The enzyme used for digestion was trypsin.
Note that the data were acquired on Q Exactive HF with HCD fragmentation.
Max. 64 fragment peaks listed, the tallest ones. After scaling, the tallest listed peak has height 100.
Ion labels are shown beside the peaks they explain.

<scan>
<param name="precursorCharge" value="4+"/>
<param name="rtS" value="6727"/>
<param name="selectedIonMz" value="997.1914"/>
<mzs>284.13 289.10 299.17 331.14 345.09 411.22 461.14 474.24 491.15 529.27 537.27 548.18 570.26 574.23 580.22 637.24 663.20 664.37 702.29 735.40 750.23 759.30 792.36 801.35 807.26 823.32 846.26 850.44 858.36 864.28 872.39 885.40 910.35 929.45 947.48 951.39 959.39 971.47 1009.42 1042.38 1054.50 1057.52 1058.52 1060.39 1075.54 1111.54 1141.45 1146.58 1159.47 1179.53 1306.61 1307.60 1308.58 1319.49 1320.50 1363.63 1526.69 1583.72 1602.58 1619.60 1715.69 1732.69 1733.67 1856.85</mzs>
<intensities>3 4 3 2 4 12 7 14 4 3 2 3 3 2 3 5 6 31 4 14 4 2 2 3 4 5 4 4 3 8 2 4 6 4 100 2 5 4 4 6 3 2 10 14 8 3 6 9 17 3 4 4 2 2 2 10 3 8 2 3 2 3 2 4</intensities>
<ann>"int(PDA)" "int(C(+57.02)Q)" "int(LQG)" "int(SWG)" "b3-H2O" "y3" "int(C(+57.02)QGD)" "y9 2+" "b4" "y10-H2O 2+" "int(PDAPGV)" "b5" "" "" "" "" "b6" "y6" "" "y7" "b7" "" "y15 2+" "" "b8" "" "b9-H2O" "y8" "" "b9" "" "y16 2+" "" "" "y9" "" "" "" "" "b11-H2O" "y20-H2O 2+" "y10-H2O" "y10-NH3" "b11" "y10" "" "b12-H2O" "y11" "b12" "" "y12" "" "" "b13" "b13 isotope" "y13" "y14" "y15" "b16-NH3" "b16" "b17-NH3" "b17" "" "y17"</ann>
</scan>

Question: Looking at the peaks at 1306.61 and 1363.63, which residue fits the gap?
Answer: Measured gap 57.02 versus residue mass 57.02: a match to glycine (G).

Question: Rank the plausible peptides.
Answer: DSC(+57.02)QGDSGGPVVC(+57.02)NGELQGIVSWGYGC(+57.02)AQPDAPGVYTK
Posterior probability: 0.99

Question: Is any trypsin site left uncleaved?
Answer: No, none.

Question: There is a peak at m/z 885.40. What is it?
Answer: mz=885.40; ion=y16 2+; description=the last 16 residues (WGYGCAQPDAPGVYTK), charge 2+

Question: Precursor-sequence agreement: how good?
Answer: We calculate m/z 997.1911, so the error is +0.3 ppm.

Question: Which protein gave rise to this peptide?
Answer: Anionic trypsin-2 (Prss2, P07146, Mus musculus), residues 194 to 231.